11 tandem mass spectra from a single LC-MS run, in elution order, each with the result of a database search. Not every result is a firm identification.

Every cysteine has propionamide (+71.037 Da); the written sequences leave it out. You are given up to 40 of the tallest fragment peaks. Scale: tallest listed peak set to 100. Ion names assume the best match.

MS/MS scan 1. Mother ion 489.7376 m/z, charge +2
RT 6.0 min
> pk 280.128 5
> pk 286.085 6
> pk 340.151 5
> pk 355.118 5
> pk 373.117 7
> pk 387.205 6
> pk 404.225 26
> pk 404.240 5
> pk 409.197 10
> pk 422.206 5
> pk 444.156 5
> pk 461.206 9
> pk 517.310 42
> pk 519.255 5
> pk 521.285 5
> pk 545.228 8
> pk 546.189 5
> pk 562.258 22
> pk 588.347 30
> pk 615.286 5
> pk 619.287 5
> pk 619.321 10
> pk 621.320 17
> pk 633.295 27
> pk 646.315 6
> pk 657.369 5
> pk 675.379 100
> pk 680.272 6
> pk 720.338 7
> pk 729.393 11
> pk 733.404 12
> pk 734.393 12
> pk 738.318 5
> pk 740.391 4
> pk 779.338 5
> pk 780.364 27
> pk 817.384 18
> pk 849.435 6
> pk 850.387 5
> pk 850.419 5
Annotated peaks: 404.23: y3 | 517.31: y4 | 588.35: y5 | 675.38: y6 | 657.37: y6-H2O | 286.09: b2-H2O | 373.12: b3-H2O | 444.16: b4-H2O
Call: ECSALTQR 99%
Intensity explained: 43%
Backbone bonds with an ion: 4 of 7

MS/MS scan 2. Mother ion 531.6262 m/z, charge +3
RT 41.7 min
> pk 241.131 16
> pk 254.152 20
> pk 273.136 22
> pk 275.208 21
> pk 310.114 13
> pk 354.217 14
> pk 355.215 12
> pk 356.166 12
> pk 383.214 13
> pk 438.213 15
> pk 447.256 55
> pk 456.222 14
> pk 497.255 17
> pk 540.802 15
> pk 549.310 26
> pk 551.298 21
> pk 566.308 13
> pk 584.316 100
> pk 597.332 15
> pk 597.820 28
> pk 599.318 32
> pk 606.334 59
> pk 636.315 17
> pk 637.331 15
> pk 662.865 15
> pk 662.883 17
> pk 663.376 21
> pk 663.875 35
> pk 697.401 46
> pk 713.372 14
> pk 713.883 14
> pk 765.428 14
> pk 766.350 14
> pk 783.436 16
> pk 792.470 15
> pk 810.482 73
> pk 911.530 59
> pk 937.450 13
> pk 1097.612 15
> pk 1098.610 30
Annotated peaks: 275.21: y2 | 447.26: y4 | 584.32: y5 | 697.40: y6 | 810.48: y7 | 911.53: y8 | 1097.61: y9 | 549.31: y9++ | 606.33: y10++ | 566.31: y5-H2O | 792.47: y7-H2O | 540.80: y9-NH3++ | 597.33: y10-H2O++ | 597.82: y10-NH3++ | 766.35: b8-NH3 | 254.15: int(S(-h2o)AI) | 310.11: int(HGD) | 438.21: int(HGDK)
Call: GAS(-h2o)AINWTLIHGDKK 85%
Intensity explained: 60%
Backbone bonds with an ion: 8 of 14

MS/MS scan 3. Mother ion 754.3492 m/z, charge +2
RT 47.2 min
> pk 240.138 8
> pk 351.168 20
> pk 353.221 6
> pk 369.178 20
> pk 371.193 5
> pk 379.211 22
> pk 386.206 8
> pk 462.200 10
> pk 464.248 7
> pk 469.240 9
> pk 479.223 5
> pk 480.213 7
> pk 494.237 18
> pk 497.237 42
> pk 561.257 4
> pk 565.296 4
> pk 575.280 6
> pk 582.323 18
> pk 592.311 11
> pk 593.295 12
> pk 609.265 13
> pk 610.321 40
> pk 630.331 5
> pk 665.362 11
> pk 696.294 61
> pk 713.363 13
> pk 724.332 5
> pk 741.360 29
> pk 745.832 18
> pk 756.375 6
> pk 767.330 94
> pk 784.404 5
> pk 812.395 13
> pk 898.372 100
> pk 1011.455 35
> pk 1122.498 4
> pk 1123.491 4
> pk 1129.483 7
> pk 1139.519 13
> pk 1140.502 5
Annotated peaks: 379.21: y3 | 494.24: y4 | 609.27: y5 | 696.29: y6 | 767.33: y7 | 898.37: y8 | 1011.46: y9 | 1139.52: y10 | 240.14: b2 | 369.18: b3 | 497.24: b4 | 610.32: b5 | 741.36: b6 | 812.40: b7 | 1129.48: b10 | 1122.50: y10-NH3 | 561.26: y10-H2O++ | 351.17: b3-H2O | 479.22: b4-H2O | 480.21: b4-NH3 | 592.31: b5-H2O | 593.30: b5-NH3 | 724.33: b6-NH3 | 469.24: a4 | 582.32: a5 | 713.36: a6 | 784.40: a7 | 745.83: p-NH3++ | 371.19: int(EQL) | 386.21: int(KEQ) | 1123.49: y10-NH3 M+1
Call: (pyro)-EKEQLMASDDFGR 70%

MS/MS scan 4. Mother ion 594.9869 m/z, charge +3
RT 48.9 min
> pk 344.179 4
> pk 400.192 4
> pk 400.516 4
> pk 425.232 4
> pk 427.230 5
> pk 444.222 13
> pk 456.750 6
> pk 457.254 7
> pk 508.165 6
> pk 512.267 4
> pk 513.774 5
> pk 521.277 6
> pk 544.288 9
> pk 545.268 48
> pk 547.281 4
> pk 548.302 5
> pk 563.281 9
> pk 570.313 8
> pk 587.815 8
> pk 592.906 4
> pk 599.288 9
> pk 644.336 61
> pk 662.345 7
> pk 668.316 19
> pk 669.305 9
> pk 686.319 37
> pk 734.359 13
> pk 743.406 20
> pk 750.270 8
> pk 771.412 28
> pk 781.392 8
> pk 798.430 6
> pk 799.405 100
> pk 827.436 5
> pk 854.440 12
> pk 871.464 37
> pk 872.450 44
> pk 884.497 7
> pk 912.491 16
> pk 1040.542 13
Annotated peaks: 444.22: y4 | 545.27: y5 | 644.34: y6 | 743.41: y7 | 871.46: y8 | 599.29: b6 | 686.32: b7 | 799.41: b8 | 912.49: b9 | 456.75: b9++ | 1040.54: b10 | 570.31: b11++ | 854.44: y8-NH3 | 427.23: y8-H2O++ | 668.32: b7-H2O | 781.39: b8-H2O | 512.27: b10-NH3++ | 771.41: a8 | 884.50: a9 | 457.25: b9++ M+1
Call: NRPSSGSLIQVVTT(-h2o)EGR 55% / NRPSSGSLIQVVTTE(-h2o)GR 30%
Too few site-determining ions to place the modification firmly.

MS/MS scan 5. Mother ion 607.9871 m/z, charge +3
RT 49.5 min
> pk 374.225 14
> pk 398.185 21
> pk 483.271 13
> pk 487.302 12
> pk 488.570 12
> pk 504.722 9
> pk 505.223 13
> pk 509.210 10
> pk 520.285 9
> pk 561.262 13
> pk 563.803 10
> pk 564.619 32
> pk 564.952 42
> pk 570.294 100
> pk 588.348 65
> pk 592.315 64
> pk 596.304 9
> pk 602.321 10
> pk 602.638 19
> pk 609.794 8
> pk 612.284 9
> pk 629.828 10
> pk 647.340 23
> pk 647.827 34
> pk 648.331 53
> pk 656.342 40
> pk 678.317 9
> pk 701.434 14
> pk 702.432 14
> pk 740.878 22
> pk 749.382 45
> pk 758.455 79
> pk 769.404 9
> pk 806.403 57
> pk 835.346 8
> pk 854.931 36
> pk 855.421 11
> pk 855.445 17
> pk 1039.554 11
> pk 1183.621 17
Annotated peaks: 487.30: y4 | 588.35: y5 | 701.43: y6 | 758.46: y7 | 1039.55: y10 | 520.29: y10++ | 563.80: y11++ | 1183.62: y12 | 592.32: y12++ | 656.34: y13++ | 749.38: y14++ | 806.40: y15++ | 854.93: y16++ | 570.29: y16+++ | 561.26: b11++ | 647.34: y13-H2O++ | 647.83: y13-NH3++ | 740.88: y14-NH3++ | 398.19: int(PNW) | 648.33: y13-NH3++ M+1
Call: LPNWQGSGSHGLTIAQR 99%
Intensity explained: 72%
Backbone bonds with an ion: 11 of 16

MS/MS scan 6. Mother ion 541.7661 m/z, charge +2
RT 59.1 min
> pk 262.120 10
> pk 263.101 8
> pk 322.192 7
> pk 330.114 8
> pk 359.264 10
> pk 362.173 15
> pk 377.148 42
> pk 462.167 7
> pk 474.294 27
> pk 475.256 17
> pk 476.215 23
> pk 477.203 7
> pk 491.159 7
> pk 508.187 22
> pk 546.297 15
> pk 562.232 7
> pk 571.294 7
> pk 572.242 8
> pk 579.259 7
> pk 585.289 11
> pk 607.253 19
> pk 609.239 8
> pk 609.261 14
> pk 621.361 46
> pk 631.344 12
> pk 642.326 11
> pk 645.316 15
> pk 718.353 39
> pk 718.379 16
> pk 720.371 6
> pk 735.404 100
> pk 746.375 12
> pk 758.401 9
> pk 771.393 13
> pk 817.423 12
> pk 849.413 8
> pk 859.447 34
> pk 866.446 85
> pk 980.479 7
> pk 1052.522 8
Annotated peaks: 359.26: y3 | 474.29: y4 | 621.36: y5 | 735.40: y6 | 866.45: y7 | 462.17: b4 | 609.24: b5 | 718.38: y6-NH3 | 849.41: y7-NH3 | 330.11: b3-H2O | 262.12: int(NF) | 263.10: int(FD) | 362.17: int(FDV) | 377.15: int(NFD) | 475.26: int(FDVI) | 476.22: int(NFDV) | 508.19: int(MNFD)
Call: DTMNFDVIK 99%
Intensity explained: 61%
Backbone bonds with an ion: 5 of 8

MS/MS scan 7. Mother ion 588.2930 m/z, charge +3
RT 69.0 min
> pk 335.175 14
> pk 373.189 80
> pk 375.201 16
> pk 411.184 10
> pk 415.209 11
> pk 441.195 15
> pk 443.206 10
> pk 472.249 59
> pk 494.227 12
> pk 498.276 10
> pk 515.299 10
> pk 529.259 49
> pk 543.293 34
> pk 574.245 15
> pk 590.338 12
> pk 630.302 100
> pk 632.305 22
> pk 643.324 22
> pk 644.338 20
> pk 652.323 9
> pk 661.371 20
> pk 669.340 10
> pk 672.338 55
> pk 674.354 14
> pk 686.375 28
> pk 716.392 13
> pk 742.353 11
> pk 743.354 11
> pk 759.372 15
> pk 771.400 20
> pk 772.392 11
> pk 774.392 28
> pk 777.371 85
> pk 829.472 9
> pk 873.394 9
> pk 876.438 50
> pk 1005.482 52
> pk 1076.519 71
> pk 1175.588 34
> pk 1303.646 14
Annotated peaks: 335.18: y3 | 529.26: y5 | 630.30: y6 | 777.37: y7 | 876.44: y8 | 1005.48: y9 | 1076.52: y10 | 1175.59: y11 | 1303.65: y12 | 652.32: y12++ | 774.39: y14++ | 643.32: y12-H2O++ | 669.34: b6-H2O | 373.19: int(QPF) | 375.20: int(FQV) | 443.21: int(FTGH) | 543.29: int(PFQVA) | 672.34: int(PFQVAE)
Call: SQPFQVAEVFTGHMGK 99%
Intensity explained: 67%
Backbone bonds with an ion: 10 of 15

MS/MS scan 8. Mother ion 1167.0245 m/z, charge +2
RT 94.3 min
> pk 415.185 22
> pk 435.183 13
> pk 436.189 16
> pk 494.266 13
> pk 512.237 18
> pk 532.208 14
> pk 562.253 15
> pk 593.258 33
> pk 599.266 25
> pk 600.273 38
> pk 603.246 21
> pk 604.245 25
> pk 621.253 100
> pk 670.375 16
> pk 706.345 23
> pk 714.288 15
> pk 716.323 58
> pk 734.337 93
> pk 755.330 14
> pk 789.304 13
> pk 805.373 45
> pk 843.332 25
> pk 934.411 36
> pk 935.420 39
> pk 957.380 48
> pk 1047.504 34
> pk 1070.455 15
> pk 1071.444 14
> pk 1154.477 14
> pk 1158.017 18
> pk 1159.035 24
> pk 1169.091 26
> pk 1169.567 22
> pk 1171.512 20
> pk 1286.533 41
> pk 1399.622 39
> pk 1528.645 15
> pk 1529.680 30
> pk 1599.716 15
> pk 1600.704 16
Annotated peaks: 512.24: y4 | 599.27: y5 | 714.29: y6 | 843.33: y7 | 957.38: y8 | 1070.46: y9 | 1171.51: y10 | 1286.53: y11 | 1399.62: y12 | 1528.65: y13 | 1599.72: y14 | 435.18: b4 | 621.25: b6 | 734.34: b7 | 805.37: b8 | 934.41: b9 | 1047.50: b10 | 1154.48: y10-NH3 | 532.21: b5-H2O | 603.25: b6-H2O | 716.32: b7-H2O | 593.26: a6 | 706.35: a7 | 1158.02: p-H2O++ | 415.19: int(DDAI) | 935.42: b9 M+1
Call: TAFDDAIAELDTLNEDSYKDS 99%
Intensity explained: 75%
Backbone bonds with an ion: 13 of 20

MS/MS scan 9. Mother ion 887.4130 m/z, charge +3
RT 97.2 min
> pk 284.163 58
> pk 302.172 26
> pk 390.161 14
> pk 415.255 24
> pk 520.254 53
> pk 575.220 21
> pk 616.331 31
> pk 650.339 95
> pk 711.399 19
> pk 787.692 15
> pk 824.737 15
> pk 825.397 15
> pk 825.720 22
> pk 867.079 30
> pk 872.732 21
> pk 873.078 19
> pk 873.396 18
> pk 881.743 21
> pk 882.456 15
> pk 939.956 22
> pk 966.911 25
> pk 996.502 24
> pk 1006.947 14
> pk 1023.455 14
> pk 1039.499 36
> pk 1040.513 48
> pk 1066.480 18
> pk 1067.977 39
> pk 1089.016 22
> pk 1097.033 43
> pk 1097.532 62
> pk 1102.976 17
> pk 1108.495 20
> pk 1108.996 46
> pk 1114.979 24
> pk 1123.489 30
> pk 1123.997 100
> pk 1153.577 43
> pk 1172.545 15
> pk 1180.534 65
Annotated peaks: 650.34: y6 | 1039.50: y9 | 520.25: y9++ | 1066.48: y18++ | 1123.49: y19++ | 302.17: b3 | 415.26: b4 | 616.33: b6 | 1114.98: y19-NH3++ | 284.16: b3-H2O | 711.40: b7-H2O | 881.74: p-NH3+++
Call: STLINSLFLTDLYSPEYPGPSHR + an iron(III) ion in place of three protons (+52.911 Da) (site open) 40%

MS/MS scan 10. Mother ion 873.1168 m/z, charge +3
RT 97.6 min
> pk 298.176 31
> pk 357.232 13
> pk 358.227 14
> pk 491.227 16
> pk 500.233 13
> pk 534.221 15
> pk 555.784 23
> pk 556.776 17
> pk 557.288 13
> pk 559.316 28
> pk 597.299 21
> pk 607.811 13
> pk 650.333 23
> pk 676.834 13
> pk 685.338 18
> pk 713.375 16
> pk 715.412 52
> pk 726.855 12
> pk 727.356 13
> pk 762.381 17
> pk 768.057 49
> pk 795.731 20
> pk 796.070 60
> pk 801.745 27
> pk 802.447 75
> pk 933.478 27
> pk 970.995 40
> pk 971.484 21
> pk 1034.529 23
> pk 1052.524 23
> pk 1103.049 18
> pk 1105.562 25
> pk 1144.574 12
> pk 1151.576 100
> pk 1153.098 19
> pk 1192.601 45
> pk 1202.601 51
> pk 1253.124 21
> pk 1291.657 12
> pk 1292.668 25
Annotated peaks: 559.32: y5 | 715.41: y7 | 802.45: y8 | 933.48: y9 | 1034.53: y10 | 1105.56: y11 | 1192.60: y12 | 1291.66: y13 | 971.00: y19++ | 1052.52: y20++ | 1103.05: y21++ | 1151.58: y22++ | 768.06: y22+++ | 713.38: b13++ | 298.18: b3-H2O | 971.48: b19-H2O++ | 534.22: int(PTYGD)
Call: LTTPTYGDLNHLVSATMSGVTT(-h2o)SLR 35% / LTTPTYGDLNHLVSATMSGVT(-h2o)TSLR 30% / LTTPTYGDLNHLVSATMSGVTTS(-h2o)LR 25%
Too few site-determining ions to place the modification firmly.

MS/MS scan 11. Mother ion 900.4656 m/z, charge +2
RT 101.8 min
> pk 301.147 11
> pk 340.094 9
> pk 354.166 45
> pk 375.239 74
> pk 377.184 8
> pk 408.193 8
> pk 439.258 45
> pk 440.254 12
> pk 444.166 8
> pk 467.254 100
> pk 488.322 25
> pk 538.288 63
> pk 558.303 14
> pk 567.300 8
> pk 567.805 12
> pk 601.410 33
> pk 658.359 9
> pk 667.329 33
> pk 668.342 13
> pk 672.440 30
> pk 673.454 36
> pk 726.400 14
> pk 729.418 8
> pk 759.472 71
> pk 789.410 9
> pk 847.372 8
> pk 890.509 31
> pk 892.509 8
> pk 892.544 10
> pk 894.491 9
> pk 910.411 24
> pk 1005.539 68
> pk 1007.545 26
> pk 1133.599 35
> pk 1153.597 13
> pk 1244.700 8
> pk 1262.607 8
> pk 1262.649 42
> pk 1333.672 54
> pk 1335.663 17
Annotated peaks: 375.24: y3 | 488.32: y4 | 601.41: y5 | 672.44: y6 | 759.47: y7 | 890.51: y8 | 1005.54: y9 | 1133.60: y10 | 567.30: y10++ | 1262.65: y11 | 1333.67: y12 | 354.17: b3 | 467.25: b4 | 538.29: b5 | 667.33: b6 | 910.41: b8 | 558.30: y10-H2O++ | 439.26: a4
Call: (pyro)-EIEIAEQDMSALISLR 75%

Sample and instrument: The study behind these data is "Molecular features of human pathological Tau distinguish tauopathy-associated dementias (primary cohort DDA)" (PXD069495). Biological source: Homo sapiens. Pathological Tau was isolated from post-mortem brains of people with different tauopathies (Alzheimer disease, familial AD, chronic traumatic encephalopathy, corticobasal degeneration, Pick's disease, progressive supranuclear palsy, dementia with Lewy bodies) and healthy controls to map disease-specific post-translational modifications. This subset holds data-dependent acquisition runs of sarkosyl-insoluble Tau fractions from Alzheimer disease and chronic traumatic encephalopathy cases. The sample: material: cerebral cortex; clinical group: Alzheimer disease; extract: sarkosyl-insoluble fraction. enzyme=trypsin. Instrument | timsTOF Pro.